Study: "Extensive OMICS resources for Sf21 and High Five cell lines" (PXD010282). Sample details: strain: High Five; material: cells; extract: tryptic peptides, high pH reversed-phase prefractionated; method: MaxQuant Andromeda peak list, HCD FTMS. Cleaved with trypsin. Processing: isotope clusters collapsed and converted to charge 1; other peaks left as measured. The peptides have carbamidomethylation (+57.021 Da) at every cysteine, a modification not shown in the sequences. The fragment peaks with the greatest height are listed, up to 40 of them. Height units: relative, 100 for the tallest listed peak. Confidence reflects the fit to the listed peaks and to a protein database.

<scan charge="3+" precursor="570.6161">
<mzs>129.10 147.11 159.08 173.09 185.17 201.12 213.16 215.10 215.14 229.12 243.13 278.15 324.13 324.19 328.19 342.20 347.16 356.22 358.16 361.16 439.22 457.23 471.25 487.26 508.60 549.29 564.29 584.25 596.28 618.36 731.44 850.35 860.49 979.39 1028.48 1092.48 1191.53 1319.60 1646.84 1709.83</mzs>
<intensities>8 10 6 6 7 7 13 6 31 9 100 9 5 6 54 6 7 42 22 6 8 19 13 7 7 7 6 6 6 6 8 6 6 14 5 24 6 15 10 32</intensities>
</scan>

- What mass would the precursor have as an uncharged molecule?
  Taking the proton mass 1.00728 off the m/z and then multiplying by 3 gives 1708.826 Da.

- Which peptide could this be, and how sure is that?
  DAHM(ox)IHEELVQLMK (confidence 99%)

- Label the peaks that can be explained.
  129.10 y1-H2O, 147.11 y1, 159.08 a2, 278.15 y2, 324.13 b3, 324.19 internal ELV-H2O, 342.20 internal ELV, 361.16 b6++, 471.25 internal EELV, 584.25 b5, 596.28 b10++, 618.36 y5, 731.44 y6, 850.35 b7, 860.49 y7, 979.39 b8, 1028.48 b9-CH4SO, 1092.48 b9, 1191.53 b10, 1319.60 b11, 1709.83 precursor

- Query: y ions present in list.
  y1, y2, y5, y6 and y7.

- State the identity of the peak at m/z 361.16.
  m/z 361.16 is due to b6++, that is, the first 6 residues (DAHMIH), charge 2+.